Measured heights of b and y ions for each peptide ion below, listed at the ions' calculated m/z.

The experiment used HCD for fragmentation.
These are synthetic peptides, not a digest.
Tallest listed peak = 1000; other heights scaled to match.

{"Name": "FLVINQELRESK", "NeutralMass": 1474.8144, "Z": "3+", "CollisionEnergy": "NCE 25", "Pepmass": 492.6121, "moz": [234.145,261.160,360.228,502.262,558.804,608.338,632.373,664.880,1003.517], "rel": [30,160,20,110,280,1000,10,170,30], "ann": ["y2","b2","b3","y8(2+)","y9(2+)","y10(2+)","y5","y11(2+)","y8"]}

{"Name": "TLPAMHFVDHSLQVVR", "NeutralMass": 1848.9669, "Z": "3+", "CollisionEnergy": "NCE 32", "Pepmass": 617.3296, "moz": [175.119,215.139,274.187,501.314,600.330,614.398,668.860,701.430,734.380,769.898,818.425,838.489,953.516,1052.585,1199.653], "rel": [220,690,80,200,140,160,300,300,220,260,1000,310,140,200,210], "ann": ["y1","b2","y2","y4","y10(2+)","y5","y11(2+)","y6","y12(2+)","y13(2+)","y14(2+)","y7","y8","y9","y10"]}

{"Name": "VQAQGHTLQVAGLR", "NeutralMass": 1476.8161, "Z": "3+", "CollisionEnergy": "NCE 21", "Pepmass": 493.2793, "moz": [228.134,299.171,345.224,361.683,416.262,418.225,482.254,515.330,526.304,531.788,590.333,625.852,643.389,689.881], "rel": [220,30,30,10,60,20,60,50,50,20,60,1000,40,110], "ann": ["b2","b3","y3","b7(2+)","y4","b8(2+)","b9(2+)","y5","y10(2+)","b10(2+)","y11(2+)","y12(2+)","y6","y13(2+)"]}

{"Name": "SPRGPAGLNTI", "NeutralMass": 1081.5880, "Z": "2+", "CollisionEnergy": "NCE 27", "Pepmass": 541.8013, "moz": [132.102,233.150,341.193,347.193,368.709,398.215,425.730,476.254,495.267,566.305,623.326,736.410,742.409,850.453,951.501], "rel": [110,500,60,90,100,30,330,610,20,260,300,1000,20,920,190], "ann": ["y1","y2","b3","y3","b8(2+)","b4","b9(2+)","b10(2+)","b5","b6","b7","b8","y8","b9","b10"]}

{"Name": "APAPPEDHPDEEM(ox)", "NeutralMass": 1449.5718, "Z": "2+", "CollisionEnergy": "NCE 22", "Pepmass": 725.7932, "moz": [166.053,169.097,240.134,295.096,337.187,424.138,557.703,606.230,636.218,641.748,643.270,678.309,690.275,773.277,815.368,888.304,1027.448,1114.399,1156.491,1211.452,1282.489,1285.533], "rel": [100,110,130,30,30,20,10,1000,110,300,150,20,210,40,80,20,30,100,50,210,140,70], "ann": ["y1","b2","b3","y2","b4","y3","y9(2+)","y10(2+)","y5","y11(2+)","b12(2+)","b7","y12(2+)","y6","b8","y7","b10","y9","b11","y10","y11","b12"]}

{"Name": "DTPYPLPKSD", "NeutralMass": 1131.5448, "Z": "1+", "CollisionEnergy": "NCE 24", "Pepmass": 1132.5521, "moz": [314.135,446.225,477.198,574.251,656.361,687.335,784.388,819.425,912.483,916.477,999.515,1017.525], "rel": [20,870,60,50,1000,190,30,20,90,550,150,460], "ann": ["b3","y4","b4","b5","y6","b6","b7","y7","b8","y8","b9","y9"]}

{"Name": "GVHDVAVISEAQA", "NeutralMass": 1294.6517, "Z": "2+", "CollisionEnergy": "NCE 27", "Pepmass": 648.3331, "moz": [157.097,218.114,289.151,294.156,339.682,396.224,409.183,439.740,504.261,505.225,508.251,539.780,579.289,603.809,618.309,678.357,791.441,878.473,1007.516,1078.553], "rel": [70,510,220,30,30,200,110,120,230,110,190,210,350,50,60,1000,800,230,210,420], "ann": ["b2","y2","y3","b3","b7(2+)","b8(2+)","b4","b9(2+)","b10(2+)","y5","b5","b11(2+)","b6","b12(2+)","y6","b7","b8","b9","b10","b11"]}

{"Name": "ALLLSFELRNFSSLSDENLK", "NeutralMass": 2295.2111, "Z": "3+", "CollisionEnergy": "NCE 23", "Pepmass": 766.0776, "moz": [147.113,185.128,298.213,411.297,652.872,696.388,705.341,761.897,818.425,826.418,899.952,905.457,943.468,992.490,1000.010,1056.552,1075.560], "rel": [222,444,556,222,111,111,556,111,111,222,444,222,1000,333,667,556,111], "ann": ["y1","b2","b3","b4","b11(2+)","b12(2+)","y6","y13(2+)","y7","y14(2+)","y15(2+)","y8","y16(2+)","y9","y17(2+)","y18(2+)","b19(2+)"]}

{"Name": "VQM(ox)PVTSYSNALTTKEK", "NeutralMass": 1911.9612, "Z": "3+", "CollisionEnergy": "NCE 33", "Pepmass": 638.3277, "moz": [147.113,228.134,276.155,360.219,375.170,395.737,404.250,452.759,472.222,496.275,505.298,571.291,577.806,606.346,621.322,671.846,672.339,719.430,721.380,759.371,769.907,790.467,843.424,904.510,991.542,1154.605,1241.637,1342.685,1441.753,1538.806], "rel": [210,1000,140,20,300,30,180,30,50,60,290,110,80,690,110,270,180,480,100,60,500,280,260,250,430,220,290,530,60,30], "ann": ["y1","b2","y2","y6(2+)","b3","y7(2+)","y3","y8(2+)","b4","y9(2+)","y4","b5","y10(2+)","y5","y11(2+)","y12(2+)","b6","y6","y13(2+)","b7","y14(2+)","y7","y15(2+)","y8","y9","y10","y11","y12","y13","y14"]}

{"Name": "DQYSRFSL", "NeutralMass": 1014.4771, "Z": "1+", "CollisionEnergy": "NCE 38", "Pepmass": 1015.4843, "moz": [219.134,244.093,366.202,407.156,494.188,522.303,609.336,650.289,772.399,797.358,884.390,900.457], "rel": [50,1000,20,210,50,40,50,170,40,20,60,520], "ann": ["y2","b2","y3","b3","b4","y4","y5","b5","y6","b6","b7","y7"]}

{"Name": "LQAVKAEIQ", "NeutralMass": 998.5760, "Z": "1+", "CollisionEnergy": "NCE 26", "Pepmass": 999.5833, "moz": [242.150,313.187,412.255,540.350,588.335,611.388,687.404,740.430,758.441,853.514], "rel": [120,430,350,100,410,430,130,790,150,1000], "ann": ["b2","b3","b4","b5","y5","b6","y6","b7","y7","b8"]}

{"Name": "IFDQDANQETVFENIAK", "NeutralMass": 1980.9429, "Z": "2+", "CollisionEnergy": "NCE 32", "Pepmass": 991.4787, "moz": [147.113,218.150,261.160,331.234,376.187,445.277,504.245,574.320,619.272,721.388,804.352,820.456,921.504,1050.547,1178.605,1292.648,1363.685,1478.712], "rel": [200,450,410,90,330,480,90,420,80,1000,50,310,500,500,330,420,330,340], "ann": ["y1","y2","b2","y3","b3","y4","b4","y5","b5","y6","b7","y7","y8","y9","y10","y11","y12","y13"]}